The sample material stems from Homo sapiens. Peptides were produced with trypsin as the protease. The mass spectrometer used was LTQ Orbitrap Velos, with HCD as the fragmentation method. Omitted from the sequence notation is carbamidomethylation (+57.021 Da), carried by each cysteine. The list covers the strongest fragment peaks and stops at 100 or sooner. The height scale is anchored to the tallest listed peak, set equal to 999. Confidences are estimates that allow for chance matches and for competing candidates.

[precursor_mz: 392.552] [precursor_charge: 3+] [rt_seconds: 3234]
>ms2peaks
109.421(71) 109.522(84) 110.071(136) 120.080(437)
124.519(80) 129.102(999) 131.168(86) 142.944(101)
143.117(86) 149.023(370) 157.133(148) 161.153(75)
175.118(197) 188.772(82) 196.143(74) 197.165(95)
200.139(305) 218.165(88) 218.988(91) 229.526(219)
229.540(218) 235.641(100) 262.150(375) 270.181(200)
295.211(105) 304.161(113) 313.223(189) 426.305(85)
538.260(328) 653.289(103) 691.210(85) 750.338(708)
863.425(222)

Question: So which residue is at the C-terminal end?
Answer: The residue is arginine (R).

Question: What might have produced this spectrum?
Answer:
* LAKLPDFESR: 99%

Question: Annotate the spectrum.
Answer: y6 (750.338), immonium F (120.080), y2 (262.150), y4 (538.260), int AK (200.139), y7 (863.425), y1 (175.118), b3 (313.223), a2 (157.133), b3-18 (295.211), y5 (653.289), b4 (426.305)

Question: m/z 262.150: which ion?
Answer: mz=262.150; ion=y2; description=the last 2 residues (SR), charge 1+

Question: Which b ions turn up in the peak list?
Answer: b3 and b4.